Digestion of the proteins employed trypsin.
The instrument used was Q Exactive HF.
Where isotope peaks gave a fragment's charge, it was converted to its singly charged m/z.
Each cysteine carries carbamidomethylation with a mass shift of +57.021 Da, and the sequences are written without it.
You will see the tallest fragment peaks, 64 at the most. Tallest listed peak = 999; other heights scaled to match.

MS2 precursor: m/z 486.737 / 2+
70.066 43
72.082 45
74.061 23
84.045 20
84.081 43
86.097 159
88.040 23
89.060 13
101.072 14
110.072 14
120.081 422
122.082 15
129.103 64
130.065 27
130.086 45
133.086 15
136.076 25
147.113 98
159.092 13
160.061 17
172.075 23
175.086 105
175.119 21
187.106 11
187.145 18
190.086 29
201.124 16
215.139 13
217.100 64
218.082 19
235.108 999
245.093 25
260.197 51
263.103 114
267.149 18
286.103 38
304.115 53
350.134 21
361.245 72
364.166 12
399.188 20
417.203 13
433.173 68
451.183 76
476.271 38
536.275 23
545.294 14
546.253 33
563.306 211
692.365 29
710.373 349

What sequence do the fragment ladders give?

Neutral mass 971.459 Da (precursor m/z 486.737, 2+).

y ladder (C-terminus first), start = water + proton (19.018):
y1 147.113: +128.095 = K
y2 260.197: +113.084 = L/I
y3 361.245: +101.048 = T
y4 476.271: +115.026 = D
y5 563.306: +87.035 = S
y6 710.373: +147.067 = F
Gap from the last y ion to MH+: 262.09 = tentatively D + F, or M + M, order unknown

Putting the steps together: [262.09 Da]FSDTLK. This is not a full sequence. Leu and Ile weigh the same, so both are written L.

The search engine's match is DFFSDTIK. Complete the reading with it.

262.09 Da is DF, whose residues add up to 262.095.
The peptide's calculated mass is 971.460 Da.

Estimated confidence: secure, 99%
Peak annotations: y1 at 147.113 | y2 at 260.197 | y3 at 361.245 | y4 at 476.271 | y5 at 563.306 | y6 at 710.373 | b2 at 263.103 | y1-H2O at 129.103 | y1-NH3 at 130.086 | y5-H2O at 545.294 | y6-H2O at 692.365 | b2-H2O at 245.093 | a1 at 88.040 | a2 at 235.108 | int TI-CO at 187.145 | int TI at 215.139 | int SDT-H2O at 286.103 | int SDT at 304.115 | int FSD at 350.134 | int FSDT at 451.183 | immonium T at 74.061 | immonium K-NH3 at 84.081 | immonium L/I at 86.097 | immonium F at 120.081